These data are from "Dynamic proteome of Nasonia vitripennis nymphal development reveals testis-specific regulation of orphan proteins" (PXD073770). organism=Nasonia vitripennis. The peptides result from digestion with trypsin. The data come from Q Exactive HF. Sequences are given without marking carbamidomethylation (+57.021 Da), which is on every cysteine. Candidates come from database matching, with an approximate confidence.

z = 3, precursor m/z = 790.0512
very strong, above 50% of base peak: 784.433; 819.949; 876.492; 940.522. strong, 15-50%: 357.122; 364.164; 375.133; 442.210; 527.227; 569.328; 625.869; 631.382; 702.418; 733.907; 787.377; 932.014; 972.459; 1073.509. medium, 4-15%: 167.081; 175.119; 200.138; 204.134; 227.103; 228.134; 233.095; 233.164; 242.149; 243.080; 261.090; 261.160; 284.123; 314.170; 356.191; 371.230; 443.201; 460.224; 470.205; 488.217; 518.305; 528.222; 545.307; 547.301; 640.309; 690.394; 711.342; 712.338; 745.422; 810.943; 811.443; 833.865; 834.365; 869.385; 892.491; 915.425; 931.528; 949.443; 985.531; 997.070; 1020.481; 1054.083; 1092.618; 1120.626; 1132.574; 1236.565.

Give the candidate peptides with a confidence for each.
KELFIAPEGM[Oxidation]YTGQFLYCGK, near certain, 99%

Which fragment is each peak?
204.134 y2, 284.123 int PEG, 364.164 y3, 371.230 b3, 527.227 y4, 631.382 b5, 640.309 y5, 702.418 b6, 787.377 y6, 833.865 y14 2+, 834.365 y14 2+ isotope, 869.385 y15 2+, 972.459 y8, 985.531 b9, 1073.509 y9, 1132.574 b10, 1236.565 y10

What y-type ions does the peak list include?
y2, y3, y4, y5, y6, y8, y9, y10, y14 and y15.

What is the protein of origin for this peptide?
Large ribosomal subunit protein uL2 (100118050, K7IWL3), residues 73 to 92.

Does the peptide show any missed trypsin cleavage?
Total missed: 1 (after K1).

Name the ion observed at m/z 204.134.
The signal at m/z 204.134 is annotated y2: the last 2 residues (GK), charge 1+.